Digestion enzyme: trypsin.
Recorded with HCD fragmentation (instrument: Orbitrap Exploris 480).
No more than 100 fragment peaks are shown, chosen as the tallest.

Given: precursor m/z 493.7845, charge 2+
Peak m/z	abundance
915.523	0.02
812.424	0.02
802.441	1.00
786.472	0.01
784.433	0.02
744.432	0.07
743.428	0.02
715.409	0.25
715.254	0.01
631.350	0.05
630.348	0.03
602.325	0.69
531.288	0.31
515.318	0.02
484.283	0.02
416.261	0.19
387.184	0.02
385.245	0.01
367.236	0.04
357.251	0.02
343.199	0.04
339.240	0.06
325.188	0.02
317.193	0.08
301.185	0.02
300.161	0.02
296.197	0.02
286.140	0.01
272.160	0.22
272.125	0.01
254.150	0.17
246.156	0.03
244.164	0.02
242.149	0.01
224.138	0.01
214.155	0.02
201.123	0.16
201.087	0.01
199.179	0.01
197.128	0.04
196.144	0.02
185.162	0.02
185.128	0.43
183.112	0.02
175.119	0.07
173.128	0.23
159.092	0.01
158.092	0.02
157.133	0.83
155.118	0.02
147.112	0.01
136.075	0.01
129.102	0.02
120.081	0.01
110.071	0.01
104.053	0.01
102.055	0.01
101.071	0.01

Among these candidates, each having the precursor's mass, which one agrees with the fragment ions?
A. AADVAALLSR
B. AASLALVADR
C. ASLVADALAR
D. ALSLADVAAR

Option D: ALSLADVAAR. Count of matched b and y ions: 2 for A, 3 for B, 5 for C and 12 for D.

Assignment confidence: near certain
Peak identities:
y1 175.119
y2 246.156
y3 317.193
y4 416.261
y5 531.288
y6 602.325
y7 715.409
y8 802.441
y9 915.523
b2 185.128
b3 272.160
b4 385.245
y1-NH3 158.092
y8-H2O 784.433
b3-H2O 254.150
b4-H2O 367.236
a2 157.133
a3 244.164
a4 357.251
internal LS-CO 173.128
internal LS-H2O 183.112
internal LS 201.123
internal ADV 286.140
internal SLAD 387.184
Likely also present: QLLDTLGPK, 2+, precursor 492.79. Ions: y1 147.112, b2 242.149, y3 301.185, y5 515.318, y6 630.348, y7 743.428